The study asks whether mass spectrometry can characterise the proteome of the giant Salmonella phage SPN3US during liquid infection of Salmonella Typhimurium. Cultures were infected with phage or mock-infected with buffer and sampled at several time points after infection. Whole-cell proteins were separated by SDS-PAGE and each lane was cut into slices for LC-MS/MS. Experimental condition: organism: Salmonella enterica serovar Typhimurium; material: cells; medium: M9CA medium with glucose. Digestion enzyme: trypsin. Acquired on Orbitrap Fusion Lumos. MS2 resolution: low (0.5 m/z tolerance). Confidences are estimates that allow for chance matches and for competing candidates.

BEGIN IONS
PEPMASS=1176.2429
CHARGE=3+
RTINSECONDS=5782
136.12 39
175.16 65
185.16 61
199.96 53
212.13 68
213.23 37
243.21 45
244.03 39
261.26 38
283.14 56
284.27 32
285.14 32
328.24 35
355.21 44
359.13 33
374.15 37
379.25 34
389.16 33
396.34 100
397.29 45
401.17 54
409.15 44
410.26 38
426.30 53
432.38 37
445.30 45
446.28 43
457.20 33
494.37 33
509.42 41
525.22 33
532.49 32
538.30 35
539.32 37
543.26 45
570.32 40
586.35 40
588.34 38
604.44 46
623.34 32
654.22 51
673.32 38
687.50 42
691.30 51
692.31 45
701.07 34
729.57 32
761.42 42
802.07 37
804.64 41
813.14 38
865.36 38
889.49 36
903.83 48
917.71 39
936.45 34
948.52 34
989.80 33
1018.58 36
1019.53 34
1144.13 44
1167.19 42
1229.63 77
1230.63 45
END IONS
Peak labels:
175.16,y1+ +R
359.13,y3+ +PS
446.28,y4+ +S
604.44,y6+ +GT
691.30,y7+ +S
1018.58,y10+ +VN[Deamidated]I
1230.63,y12+ +PD
212.13,b2+ +NP
283.14,b3+ +A
396.34,b4+ +L
509.42,b5+ +I
588.34,b10++
687.50,b12++ +PT
804.64,b14++ or y8+
136.12,immonium Y
Plausible peptides:
* NPALITM[Oxidation]FDRPTFSAGAVYIDPDVN[Deamidated]ISGTSPSR (95%)
PTMs: oxidation on M7 and deamidation on N25
Molecular formula: C155H240N40O52S
Theoretical neutral mass: 3525.7086 Da
Intensity explained: 27%
Neutral mass: 3525.707 Da
Residues whose order the peaks leave open: N1-P2, T6-R10, P11-T12, F13-D21, P22-D23, V24-I26, G28-T29, P31-S32